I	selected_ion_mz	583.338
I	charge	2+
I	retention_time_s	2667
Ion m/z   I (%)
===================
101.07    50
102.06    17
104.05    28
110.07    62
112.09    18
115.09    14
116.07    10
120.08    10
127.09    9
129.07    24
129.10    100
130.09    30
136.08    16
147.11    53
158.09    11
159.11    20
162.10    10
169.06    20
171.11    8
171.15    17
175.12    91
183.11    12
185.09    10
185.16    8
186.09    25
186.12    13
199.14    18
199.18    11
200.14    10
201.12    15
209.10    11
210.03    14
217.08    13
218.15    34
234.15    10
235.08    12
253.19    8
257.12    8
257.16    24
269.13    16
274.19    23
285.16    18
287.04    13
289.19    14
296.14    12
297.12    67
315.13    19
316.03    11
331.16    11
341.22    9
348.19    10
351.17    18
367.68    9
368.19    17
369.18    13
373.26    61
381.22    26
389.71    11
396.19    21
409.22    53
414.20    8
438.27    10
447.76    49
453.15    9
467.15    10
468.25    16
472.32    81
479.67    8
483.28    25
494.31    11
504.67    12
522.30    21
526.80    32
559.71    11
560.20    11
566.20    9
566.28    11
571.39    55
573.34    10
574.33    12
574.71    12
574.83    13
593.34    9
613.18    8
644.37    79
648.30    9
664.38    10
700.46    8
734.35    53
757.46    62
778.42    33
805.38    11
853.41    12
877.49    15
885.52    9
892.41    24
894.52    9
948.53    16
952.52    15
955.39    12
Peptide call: ISAHIAANVAAK 99%
Mods: none; Chemical formula: C51H88N16O15; Theoretical neutral mass: 1164.6615 Da; Share of listed intensity explained: 40%; Bond coverage: 11 of 11; Observed mass: 1164.661 Da
Assigned peaks:
  110.07 Imm-H
  129.10 y(1)-H2O
  130.09 y(1)-NH3
  147.11 y(1)
  183.11 b(2)-H2O
  200.14 y(2)-H2O
  201.12 b(2)
  218.15 y(2)
  257.12 AAN internal
  285.16 ANV internal
  289.19 y(3)
  296.14 SAH internal
  381.22 a(4)
  389.71 b(8)^2+
  409.22 b(4)
  447.76 y(9)^2+
  483.28 y(10)^2+
  494.31 a(5)
  522.30 b(5)
  526.80 y(11)^2+
  573.34 y(6)
  574.33 parent-H2O^2+
  574.83 parent-H2O^2+ iso1
  593.34 b(6)
  644.37 y(7)
  664.38 b(7)
  757.46 y(8)
  778.42 b(8)
  877.49 b(9)
  894.52 y(9)
  948.53 b(10)

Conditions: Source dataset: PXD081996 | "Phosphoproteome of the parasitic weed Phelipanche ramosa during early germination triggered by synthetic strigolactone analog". Experimental condition: organism: Phelipanche ramosa; material: seeds. The protease used was trypsin. Instrument used: Orbitrap Exploris 240. Fragmentation used: HCD.